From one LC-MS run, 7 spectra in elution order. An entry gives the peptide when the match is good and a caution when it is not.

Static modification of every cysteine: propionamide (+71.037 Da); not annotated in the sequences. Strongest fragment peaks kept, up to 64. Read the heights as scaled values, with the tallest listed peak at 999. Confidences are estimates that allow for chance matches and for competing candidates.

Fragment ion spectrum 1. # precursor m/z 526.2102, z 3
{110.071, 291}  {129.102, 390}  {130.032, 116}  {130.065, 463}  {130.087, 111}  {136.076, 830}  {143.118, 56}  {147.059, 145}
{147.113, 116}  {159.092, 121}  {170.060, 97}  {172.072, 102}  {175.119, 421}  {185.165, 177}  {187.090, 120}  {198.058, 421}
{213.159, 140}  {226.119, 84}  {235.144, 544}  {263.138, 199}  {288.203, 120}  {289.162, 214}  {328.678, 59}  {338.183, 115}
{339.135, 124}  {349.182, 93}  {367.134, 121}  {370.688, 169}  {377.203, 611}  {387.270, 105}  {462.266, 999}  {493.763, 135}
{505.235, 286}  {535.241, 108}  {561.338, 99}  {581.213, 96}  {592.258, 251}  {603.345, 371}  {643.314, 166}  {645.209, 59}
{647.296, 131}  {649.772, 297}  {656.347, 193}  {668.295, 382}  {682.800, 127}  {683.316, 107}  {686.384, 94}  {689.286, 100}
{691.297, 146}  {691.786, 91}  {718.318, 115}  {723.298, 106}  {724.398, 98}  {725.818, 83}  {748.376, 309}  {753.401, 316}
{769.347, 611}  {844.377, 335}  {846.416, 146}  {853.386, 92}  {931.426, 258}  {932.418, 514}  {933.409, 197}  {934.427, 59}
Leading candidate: not identified

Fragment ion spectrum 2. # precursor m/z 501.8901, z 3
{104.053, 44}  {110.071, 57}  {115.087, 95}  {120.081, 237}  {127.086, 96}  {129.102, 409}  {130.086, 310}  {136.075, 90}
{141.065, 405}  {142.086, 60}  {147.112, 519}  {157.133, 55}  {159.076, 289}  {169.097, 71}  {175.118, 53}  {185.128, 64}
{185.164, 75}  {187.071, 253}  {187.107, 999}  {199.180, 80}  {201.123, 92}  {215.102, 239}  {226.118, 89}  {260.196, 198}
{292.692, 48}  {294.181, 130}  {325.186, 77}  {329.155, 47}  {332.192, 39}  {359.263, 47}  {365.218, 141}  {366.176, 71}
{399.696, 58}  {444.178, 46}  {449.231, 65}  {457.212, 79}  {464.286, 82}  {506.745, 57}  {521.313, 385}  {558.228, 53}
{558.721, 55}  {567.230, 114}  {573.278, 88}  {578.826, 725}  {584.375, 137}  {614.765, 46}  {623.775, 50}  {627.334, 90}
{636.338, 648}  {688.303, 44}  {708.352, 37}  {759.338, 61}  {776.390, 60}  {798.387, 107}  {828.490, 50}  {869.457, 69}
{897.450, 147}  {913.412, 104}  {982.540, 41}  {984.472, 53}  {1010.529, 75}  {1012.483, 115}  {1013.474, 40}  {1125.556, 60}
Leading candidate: no peptide assigned

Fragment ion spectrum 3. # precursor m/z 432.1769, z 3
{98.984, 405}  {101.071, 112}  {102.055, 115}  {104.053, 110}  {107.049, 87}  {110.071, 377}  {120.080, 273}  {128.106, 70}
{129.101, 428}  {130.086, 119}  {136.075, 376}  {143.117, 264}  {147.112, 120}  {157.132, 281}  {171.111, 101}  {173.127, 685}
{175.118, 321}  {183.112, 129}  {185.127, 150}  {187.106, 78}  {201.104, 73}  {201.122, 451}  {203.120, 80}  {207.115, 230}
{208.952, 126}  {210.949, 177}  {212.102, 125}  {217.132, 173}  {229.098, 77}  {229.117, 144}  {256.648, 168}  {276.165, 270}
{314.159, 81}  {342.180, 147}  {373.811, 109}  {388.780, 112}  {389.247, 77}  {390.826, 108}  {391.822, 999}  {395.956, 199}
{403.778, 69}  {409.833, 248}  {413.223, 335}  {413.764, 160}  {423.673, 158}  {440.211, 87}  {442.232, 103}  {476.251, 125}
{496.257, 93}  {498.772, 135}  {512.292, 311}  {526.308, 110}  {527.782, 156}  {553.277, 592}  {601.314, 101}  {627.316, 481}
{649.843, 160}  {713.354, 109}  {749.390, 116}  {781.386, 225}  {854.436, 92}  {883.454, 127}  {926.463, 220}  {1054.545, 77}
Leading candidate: no peptide assigned

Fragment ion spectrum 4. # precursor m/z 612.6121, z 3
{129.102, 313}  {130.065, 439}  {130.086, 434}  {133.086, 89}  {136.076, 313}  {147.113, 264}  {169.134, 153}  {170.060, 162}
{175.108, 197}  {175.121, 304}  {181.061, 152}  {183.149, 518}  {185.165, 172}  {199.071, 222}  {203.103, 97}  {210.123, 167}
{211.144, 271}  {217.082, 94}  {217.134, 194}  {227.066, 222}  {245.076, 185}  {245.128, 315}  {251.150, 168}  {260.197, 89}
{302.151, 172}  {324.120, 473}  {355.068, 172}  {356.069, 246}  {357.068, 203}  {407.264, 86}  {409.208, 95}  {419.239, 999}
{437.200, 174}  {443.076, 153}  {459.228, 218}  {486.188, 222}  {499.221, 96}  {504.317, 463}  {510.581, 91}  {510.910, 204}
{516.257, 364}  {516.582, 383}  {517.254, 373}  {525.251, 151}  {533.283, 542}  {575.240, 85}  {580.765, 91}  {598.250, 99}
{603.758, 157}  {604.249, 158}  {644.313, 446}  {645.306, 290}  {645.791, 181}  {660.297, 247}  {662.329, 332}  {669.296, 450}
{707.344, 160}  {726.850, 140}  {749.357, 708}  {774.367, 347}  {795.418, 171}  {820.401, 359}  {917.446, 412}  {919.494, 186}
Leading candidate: unknown

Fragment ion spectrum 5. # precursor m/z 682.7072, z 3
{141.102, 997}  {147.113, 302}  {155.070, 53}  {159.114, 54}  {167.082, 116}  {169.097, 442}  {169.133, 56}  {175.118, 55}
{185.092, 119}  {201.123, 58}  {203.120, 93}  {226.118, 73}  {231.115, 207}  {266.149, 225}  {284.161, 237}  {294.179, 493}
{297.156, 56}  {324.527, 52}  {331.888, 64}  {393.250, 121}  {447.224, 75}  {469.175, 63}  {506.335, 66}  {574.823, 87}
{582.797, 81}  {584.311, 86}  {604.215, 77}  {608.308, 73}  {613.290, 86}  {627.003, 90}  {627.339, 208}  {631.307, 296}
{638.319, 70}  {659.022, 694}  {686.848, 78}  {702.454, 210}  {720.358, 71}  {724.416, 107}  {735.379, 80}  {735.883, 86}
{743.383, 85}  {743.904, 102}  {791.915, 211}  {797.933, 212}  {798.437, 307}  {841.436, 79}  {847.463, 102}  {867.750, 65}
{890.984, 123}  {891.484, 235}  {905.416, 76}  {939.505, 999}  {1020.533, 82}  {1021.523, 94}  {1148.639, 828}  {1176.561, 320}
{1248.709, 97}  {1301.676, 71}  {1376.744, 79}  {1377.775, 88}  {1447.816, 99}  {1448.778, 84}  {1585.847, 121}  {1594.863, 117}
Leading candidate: none found

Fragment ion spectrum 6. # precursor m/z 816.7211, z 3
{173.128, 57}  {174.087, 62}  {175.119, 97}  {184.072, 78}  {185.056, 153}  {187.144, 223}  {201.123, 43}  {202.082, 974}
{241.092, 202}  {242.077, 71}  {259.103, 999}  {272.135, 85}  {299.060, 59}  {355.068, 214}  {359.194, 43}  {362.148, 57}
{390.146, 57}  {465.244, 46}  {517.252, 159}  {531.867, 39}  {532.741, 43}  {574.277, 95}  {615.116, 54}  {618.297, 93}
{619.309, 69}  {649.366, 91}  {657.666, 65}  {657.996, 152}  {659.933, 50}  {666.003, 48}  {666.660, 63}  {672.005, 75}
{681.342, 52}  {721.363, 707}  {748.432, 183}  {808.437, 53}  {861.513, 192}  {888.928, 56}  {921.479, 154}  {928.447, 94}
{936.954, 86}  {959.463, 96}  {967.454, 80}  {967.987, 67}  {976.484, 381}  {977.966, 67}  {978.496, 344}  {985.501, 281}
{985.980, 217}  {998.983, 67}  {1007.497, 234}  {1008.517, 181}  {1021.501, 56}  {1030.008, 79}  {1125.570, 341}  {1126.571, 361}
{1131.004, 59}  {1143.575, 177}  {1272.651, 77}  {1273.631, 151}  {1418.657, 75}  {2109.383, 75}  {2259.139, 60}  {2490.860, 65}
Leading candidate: no confident match

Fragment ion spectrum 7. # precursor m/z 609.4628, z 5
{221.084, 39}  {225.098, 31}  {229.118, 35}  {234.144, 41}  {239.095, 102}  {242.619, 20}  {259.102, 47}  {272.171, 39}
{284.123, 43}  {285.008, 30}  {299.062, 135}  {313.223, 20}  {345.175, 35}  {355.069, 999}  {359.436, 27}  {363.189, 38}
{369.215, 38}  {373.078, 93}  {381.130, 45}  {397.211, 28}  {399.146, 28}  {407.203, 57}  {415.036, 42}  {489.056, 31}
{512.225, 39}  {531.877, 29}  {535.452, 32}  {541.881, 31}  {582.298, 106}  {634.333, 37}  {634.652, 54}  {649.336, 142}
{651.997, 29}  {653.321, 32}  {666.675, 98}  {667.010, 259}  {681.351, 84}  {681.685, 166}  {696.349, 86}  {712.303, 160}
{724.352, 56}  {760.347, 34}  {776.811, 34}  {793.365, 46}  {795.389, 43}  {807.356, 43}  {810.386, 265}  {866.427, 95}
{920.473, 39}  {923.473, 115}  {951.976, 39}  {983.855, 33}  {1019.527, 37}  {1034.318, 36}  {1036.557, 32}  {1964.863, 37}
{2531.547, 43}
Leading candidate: no peptide assigned

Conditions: In terms of species, the sample is from Homo sapiens. The sample: material: brain tissue, Brodmann area 39; extract: sarkosyl-insoluble fraction; clinical group: Pick's disease. The sample was digested using trypsin. Note that the data were acquired on Q Exactive HF with HCD fragmentation.